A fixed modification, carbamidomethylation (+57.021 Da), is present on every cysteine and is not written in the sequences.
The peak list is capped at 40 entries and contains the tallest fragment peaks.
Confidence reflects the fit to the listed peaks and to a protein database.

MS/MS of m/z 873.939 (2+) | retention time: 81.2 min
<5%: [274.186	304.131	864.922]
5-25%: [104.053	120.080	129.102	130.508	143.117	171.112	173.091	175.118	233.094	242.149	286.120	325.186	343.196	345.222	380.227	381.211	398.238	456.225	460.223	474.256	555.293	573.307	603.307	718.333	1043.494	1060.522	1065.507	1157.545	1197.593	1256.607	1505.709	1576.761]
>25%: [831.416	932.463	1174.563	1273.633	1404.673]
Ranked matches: {"GIATMVNQTLDEEAVR": "confident"}
Matched intensity: 90%; Bonds covered: 13 of 15; Protein's organism: Marchantia polymorpha; Neutral mass: 1745.863 Da; Stretches of unproven order: G1-I2
Fragment matches: imm M (104.053); a2 (143.117); b2 (171.112); int AT (173.091); y1 (175.118); int TM (233.094); b3 (242.149); y2 (274.186); int ATM-H2O (286.120); int ATM (304.131); b4-H2O (325.186); b4 (343.196); y3 (345.222); b5-H2O (456.225); b6-H2O (555.293); b6 (573.307); y5 (603.307); y6 (718.333); y7 (831.416); p-H2O^2 (864.922); y8 (932.463); y9-NH3 (1043.494); y9 (1060.522); y10-NH3 (1157.545); y10 (1174.563); y11-NH3 (1256.607); y11 (1273.633); y12 (1404.673); y13 (1505.709); y14 (1576.761)

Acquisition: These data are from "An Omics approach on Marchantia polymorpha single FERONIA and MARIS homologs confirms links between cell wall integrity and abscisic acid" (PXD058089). This one is from Marchantia polymorpha. Sample details: run type: fraction series; material: thallus with rhizoids; pooled conditions: Tak-1, Tak-2, Mpfer-1, Mpmri-1; extract: strong cation exchange fractionation; fraction: SCX fraction 7. Protease used: trypsin. Tandem mass spectra were obtained on Q Exactive Plus by means of HCD fragmentation.